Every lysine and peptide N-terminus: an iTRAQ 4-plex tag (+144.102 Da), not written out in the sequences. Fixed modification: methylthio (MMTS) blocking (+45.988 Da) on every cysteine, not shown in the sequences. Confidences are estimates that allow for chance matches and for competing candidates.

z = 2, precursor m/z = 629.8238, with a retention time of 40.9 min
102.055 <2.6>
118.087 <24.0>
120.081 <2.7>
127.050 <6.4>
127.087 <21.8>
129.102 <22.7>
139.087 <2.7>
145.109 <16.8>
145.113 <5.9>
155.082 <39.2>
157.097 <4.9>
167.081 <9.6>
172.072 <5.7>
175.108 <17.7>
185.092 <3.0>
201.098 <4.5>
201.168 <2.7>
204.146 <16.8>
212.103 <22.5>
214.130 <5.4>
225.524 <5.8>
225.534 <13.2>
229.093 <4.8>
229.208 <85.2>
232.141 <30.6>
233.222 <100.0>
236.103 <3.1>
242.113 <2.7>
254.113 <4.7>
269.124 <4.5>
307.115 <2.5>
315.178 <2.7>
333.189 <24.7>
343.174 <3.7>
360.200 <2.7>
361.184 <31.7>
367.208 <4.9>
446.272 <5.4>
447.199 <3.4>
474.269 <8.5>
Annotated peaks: Imm-E = 102.06 | y1 = 118.09 | intact tag = 145.11 | y2-18 = 157.10 | GGG internal = 172.07 | y2 = 175.11 | a1 = 204.15 | PGG internal = 212.10 | GGGG internal = 229.09 | b1 = 232.14 | PGGG internal = 269.12 | a2 = 333.19 | b2-18 = 343.17 | b2 = 361.18 | a3 = 446.27 | b3 = 474.27
Rank 1: SELPSSAPGGGGV
How sure: fairly high, 90%
Competing matches: none
Intensity explained: 39%
Source protein: FXYD domain-containing ion transport regulator 7 (Fxyd7, P59648)
Observed mass: 1257.633 Da
Residues the ladder does not order: P4-G11

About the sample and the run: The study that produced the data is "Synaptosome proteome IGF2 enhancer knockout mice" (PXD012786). Sample: Mus musculus. Sample details: strain: 129S1 background; material: striatal synaptosomes; itraq channels: wild type and Igf2 enhancer knockout striatum pools. The digesting enzyme was trypsin. Spectra were acquired on Q Exactive.